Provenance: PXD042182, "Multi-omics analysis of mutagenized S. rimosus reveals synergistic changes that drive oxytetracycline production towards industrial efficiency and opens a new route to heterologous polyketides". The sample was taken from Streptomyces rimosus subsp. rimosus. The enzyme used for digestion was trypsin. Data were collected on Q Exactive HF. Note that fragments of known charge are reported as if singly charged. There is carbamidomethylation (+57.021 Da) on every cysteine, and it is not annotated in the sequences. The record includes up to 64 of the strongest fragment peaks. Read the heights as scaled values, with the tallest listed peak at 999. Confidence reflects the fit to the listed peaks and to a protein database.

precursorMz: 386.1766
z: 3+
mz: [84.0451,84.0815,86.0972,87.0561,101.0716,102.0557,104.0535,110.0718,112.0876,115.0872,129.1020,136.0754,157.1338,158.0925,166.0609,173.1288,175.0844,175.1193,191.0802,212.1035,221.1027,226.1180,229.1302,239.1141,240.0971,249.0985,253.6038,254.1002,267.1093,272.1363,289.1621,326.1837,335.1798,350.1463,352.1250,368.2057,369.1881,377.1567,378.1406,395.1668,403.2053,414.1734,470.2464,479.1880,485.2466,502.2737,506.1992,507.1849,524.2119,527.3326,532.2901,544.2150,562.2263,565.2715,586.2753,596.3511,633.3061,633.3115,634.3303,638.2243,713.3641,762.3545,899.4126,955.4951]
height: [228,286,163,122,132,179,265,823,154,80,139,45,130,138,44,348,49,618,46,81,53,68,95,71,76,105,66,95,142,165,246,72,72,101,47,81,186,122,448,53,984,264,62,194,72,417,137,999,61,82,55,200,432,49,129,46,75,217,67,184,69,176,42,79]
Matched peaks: 84.0451 immonium E-H2O, 87.0561 immonium N, 101.0716 a1, 102.0557 immonium E, 104.0535 immonium M, 110.0718 immonium H, 112.0876 immonium R-NH3, 158.0925 y1-NH3, 175.1193 y1, 239.1141 internal-EH-CO, 240.0971 b2-H2O, 249.0985 internal-EH-H2O, 253.6038 b4-H2O++, 254.1002 b4-NH3++, 267.1093 internal-EH, 272.1363 y2-NH3, 289.1621 y2, 377.1567 b3-H2O, 378.1406 b3-NH3, 395.1668 b3, 403.2053 y3, 485.2466 y4-NH3, 502.2737 y4, 506.1992 b4-H2O, 507.1849 b4-NH3, 524.2119 b4, 633.3115 y5, 638.2243 b5-NH3, 762.3545 y6, 899.4126 y7
Peptide: QEHEMVNNR
Chance of being right: 0.99
Formula: C45H73N17O17S
Mass error: -1.0 ppm